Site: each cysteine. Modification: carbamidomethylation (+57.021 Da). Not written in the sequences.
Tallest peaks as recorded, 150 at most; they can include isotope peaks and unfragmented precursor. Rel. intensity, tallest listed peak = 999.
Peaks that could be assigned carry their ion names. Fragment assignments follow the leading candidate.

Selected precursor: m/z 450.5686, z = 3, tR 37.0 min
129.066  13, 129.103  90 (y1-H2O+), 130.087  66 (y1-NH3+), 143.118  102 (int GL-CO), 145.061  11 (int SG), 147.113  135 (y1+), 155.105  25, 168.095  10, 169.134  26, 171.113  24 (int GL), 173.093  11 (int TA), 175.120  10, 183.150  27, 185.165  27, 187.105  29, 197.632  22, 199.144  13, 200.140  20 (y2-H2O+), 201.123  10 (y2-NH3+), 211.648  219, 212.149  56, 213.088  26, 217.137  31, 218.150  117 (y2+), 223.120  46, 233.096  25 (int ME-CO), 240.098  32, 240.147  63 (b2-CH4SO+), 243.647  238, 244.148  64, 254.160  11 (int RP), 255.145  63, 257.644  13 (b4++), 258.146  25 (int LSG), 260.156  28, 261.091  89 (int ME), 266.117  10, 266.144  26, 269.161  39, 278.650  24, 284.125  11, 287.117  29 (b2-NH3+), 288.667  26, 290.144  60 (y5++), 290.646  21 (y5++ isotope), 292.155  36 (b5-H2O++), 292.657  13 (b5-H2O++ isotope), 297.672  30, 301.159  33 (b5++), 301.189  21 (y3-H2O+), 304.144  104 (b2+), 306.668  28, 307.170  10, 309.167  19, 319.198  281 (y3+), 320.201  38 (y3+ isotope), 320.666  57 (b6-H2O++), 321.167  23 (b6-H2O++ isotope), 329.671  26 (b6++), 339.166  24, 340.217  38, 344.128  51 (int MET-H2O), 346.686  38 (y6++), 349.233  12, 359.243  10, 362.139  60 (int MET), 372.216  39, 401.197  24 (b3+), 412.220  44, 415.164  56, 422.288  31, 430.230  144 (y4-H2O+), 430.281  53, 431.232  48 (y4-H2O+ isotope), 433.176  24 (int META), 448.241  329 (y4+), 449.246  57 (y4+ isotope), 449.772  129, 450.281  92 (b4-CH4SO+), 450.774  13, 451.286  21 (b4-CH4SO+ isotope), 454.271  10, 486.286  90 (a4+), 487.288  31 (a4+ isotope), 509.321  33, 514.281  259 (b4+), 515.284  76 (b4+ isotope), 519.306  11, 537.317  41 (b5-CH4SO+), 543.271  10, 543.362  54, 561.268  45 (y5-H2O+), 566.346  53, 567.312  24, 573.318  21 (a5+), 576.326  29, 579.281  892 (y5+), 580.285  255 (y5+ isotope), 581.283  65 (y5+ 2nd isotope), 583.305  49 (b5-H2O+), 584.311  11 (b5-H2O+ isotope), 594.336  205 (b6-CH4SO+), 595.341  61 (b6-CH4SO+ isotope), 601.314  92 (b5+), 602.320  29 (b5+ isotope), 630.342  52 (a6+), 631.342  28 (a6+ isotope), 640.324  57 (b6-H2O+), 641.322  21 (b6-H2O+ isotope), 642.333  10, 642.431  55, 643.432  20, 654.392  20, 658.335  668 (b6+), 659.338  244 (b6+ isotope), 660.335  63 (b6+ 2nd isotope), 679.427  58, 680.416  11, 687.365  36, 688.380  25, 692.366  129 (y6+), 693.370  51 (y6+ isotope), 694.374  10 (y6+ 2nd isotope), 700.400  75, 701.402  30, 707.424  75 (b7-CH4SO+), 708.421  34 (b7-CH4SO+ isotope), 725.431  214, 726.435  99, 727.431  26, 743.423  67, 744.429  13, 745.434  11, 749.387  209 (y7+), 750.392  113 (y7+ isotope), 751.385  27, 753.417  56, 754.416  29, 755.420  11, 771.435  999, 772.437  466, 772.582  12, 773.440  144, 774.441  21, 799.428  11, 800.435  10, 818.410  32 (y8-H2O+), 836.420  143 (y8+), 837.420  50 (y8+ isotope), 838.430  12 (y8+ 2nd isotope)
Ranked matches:
- M[+15.9949]RPLSGLMETAK: 0.99
Formula: C56H100N16O18S2
Theoretical neutral mass: 1348.6843 Da
Intensity explained: 60%
Organism: Homo sapiens
Order taken from the database: M1-R2

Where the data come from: Sample species: Homo sapiens. The enzyme used for digestion was trypsin. These are HCD spectra.